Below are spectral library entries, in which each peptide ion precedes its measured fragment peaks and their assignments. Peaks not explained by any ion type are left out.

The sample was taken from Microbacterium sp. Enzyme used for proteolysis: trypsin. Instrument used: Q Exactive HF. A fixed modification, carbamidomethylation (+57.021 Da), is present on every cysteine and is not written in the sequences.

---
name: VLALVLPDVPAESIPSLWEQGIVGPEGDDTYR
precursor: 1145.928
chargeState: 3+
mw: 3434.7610
ms2:
  - x: 1009.425
    rel_int: 100
    label: "y9"
  - x: 1108.493
    rel_int: 57
    label: "y10"
  - x: 397.282
    rel_int: 48
    label: "b4"
  - x: 496.349
    rel_int: 42
    label: "b5"
  - x: 952.406
    rel_int: 31
    label: "y8"
  - x: 609.435
    rel_int: 27
    label: "b6"
  - x: 1278.599
    rel_int: 25
    label: "y12"
  - x: 284.197
    rel_int: 22
    label: "b3"
  - x: 2018.948
    rel_int: 15
    label: "y18"
  - x: 298.140
    rel_int: 10
    label: "int. PAE"
  - x: 554.254
    rel_int: 9
    label: "y4"
  - x: 439.229
    rel_int: 9
    label: "y3"
  - x: 468.355
    rel_int: 9
    label: "a5"
  - x: 1221.566
    rel_int: 8
    label: "y11"
  - x: 1721.764
    rel_int: 8
    label: "y15"
  - x: 920.575
    rel_int: 7
    label: "b9"
  - x: 726.302
    rel_int: 7
    label: "y6"
  - x: 741.361
    rel_int: 7
    label: "int. PSLWEQ"
  - x: 298.212
    rel_int: 6
    label: "int. LAL"
  - x: 312.157
    rel_int: 5
    label: "int. PDV"
Confidence in the match: firm

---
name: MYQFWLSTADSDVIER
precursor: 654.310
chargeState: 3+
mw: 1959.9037
ms2:
  - x: 175.119
    rel_int: 100
    label: "y1"
  - x: 267.113
    rel_int: 45
    label: "a2"
  - x: 833.401
    rel_int: 39
    label: "y7"
  - x: 718.378
    rel_int: 38
    label: "y6"
  - x: 159.092
    rel_int: 32
    label: "W immonium"
  - x: 516.318
    rel_int: 27
    label: "y4"
  - x: 136.076
    rel_int: 22
    label: "Y immonium"
  - x: 904.434
    rel_int: 13
    label: "y8"
  - x: 423.170
    rel_int: 12
    label: "b3"
  - x: 304.162
    rel_int: 11
    label: "y2"
  - x: 417.246
    rel_int: 10
    label: "y3"
  - x: 631.343
    rel_int: 9
    label: "y5"
  - x: 295.113
    rel_int: 9
    label: "b2"
Confidence in the match: firm

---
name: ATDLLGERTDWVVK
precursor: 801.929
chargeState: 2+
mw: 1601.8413
ms2:
  - x: 246.181
    rel_int: 100
    label: "y2"
  - x: 147.113
    rel_int: 92
    label: "y1"
  - x: 129.102
    rel_int: 84
    label: "y1-H2O"
  - x: 1072.526
    rel_int: 83
    label: "b10"
  - x: 1357.676
    rel_int: 78
    label: "b12"
  - x: 130.086
    rel_int: 64
    label: "y1-NH3"
  - x: 1258.607
    rel_int: 60
    label: "b11"
  - x: 159.092
    rel_int: 41
    label: "W immonium"
  - x: 1456.742
    rel_int: 39
    label: "b13"
  - x: 1089.568
    rel_int: 38
    label: "y9"
  - x: 288.118
    rel_int: 36
    label: "b3"
  - x: 531.330
    rel_int: 27
    label: "y4"
  - x: 270.106
    rel_int: 17
    label: "b3-H2O"
  - x: 401.202
    rel_int: 12
    label: "b4"
  - x: 373.205
    rel_int: 11
    label: "a4"
  - x: 173.093
    rel_int: 11
    label: "b2"
  - x: 155.082
    rel_int: 10
    label: "b2-H2O"
Confidence in the match: firm

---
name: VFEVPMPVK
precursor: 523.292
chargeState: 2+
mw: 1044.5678
ms2:
  - x: 120.081
    rel_int: 100
    label: "F immonium"
  - x: 219.150
    rel_int: 83
    label: "a2"
  - x: 343.234
    rel_int: 59
    label: "y3"
  - x: 571.329
    rel_int: 49
    label: "y5"
  - x: 247.144
    rel_int: 36
    label: "b2"
  - x: 799.441
    rel_int: 23
    label: "y7"
  - x: 670.397
    rel_int: 19
    label: "y6"
  - x: 376.187
    rel_int: 17
    label: "b3"
  - x: 147.113
    rel_int: 16
    label: "y1"
  - x: 277.119
    rel_int: 15
    label: "int. FE"
  - x: 129.102
    rel_int: 9
    label: "y1-H2O"
  - x: 169.134
    rel_int: 8
    label: "int. VP-CO"
  - x: 197.129
    rel_int: 8
    label: "int. VP"
  - x: 249.123
    rel_int: 8
    label: "int. FE-CO"
  - x: 781.433
    rel_int: 7
    label: "y7-H2O"
  - x: 946.505
    rel_int: 7
    label: "y8"
  - x: 84.081
    rel_int: 6
    label: "K-NH3 immonium"
  - x: 425.223
    rel_int: 5
    label: "int. VPMP"
  - x: 130.087
    rel_int: 5
    label: "y1-NH3"
  - x: 474.278
    rel_int: 4
    label: "y4"
  - x: 229.100
    rel_int: 3
    label: "int. PM"
  - x: 201.105
    rel_int: 2
    label: "int. PM-CO"
  - x: 246.180
    rel_int: 2
    label: "y2"
  - x: 84.045
    rel_int: 2
    label: "E-H2O immonium"
  - x: 326.171
    rel_int: 2
    label: "int. EVP"
Confidence in the match: firm

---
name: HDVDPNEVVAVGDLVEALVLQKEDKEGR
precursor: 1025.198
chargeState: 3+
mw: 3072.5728
ms2:
  - x: 467.188
    rel_int: 100
    label: "b4"
  - x: 253.093
    rel_int: 81
    label: "b2"
  - x: 1102.586
    rel_int: 31
    label: "y9"
  - x: 489.278
    rel_int: 27
    label: "y4"
  - x: 232.140
    rel_int: 26
    label: "y2"
  - x: 352.162
    rel_int: 24
    label: "b3"
  - x: 1005.468
    rel_int: 21
    label: "b9"
  - x: 906.398
    rel_int: 19
    label: "b8"
  - x: 334.150
    rel_int: 19
    label: "b3-H2O"
  - x: 989.501
    rel_int: 19
    label: "y8"
  - x: 1201.645
    rel_int: 18
    label: "y10"
  - x: 1514.817
    rel_int: 18
    label: "y13"
  - x: 861.441
    rel_int: 17
    label: "y7"
  - x: 1175.567
    rel_int: 17
    label: "b11"
  - x: 733.349
    rel_int: 14
    label: "y6"
  - x: 1076.497
    rel_int: 14
    label: "b10"
  - x: 1304.701
    rel_int: 13
    label: "y24²⁺ 13C"
  - x: 1347.608
    rel_int: 13
    label: "b13"
  - x: 807.328
    rel_int: 13
    label: "b7"
  - x: 1314.738
    rel_int: 11
    label: "y11"
  - x: 1385.768
    rel_int: 11
    label: "y12"
  - x: 341.145
    rel_int: 10
    label: "int. PNE"
  - x: 604.305
    rel_int: 10
    label: "y5"
  - x: 440.212
    rel_int: 8
    label: "int. PNEV"
  - x: 1613.877
    rel_int: 7
    label: "y14"
  - x: 361.184
    rel_int: 7
    label: "y3"
  - x: 1304.205
    rel_int: 7
    label: "y24²⁺"
  - x: 1460.702
    rel_int: 6
    label: "b14"
  - x: 539.281
    rel_int: 6
    label: "int. PNEVV"
  - x: 343.162
    rel_int: 5
    label: "int. NEV"
  - x: 1411.745
    rel_int: 5
    label: "y26²⁺ 13C"
  - x: 235.084
    rel_int: 5
    label: "b2-H2O"
  - x: 610.323
    rel_int: 5
    label: "int. PNEVVA"
  - x: 2069.113
    rel_int: 5
    label: "y19"
  - x: 272.126
    rel_int: 5
    label: "int. VGD"
  - x: 229.118
    rel_int: 5
    label: "int. EV"
  - x: 1726.979
    rel_int: 4
    label: "y15"
  - x: 678.285
    rel_int: 3
    label: "b6"
  - x: 1411.237
    rel_int: 3
    label: "y26²⁺"
  - x: 286.141
    rel_int: 3
    label: "int. GDL"
  - x: 449.180
    rel_int: 3
    label: "b4-H2O"
  - x: 385.210
    rel_int: 3
    label: "int. VGDL"
  - x: 1998.108
    rel_int: 3
    label: "y18"
  - x: 972.484
    rel_int: 2
    label: "y8-NH3"
  - x: 971.495
    rel_int: 2
    label: "y8-H2O"
  - x: 1559.761
    rel_int: 2
    label: "b15"
  - x: 503.235
    rel_int: 2
    label: "b9²⁺"
  - x: 1295.703
    rel_int: 2
    label: "y24-NH3²⁺"
Confidence in the match: firm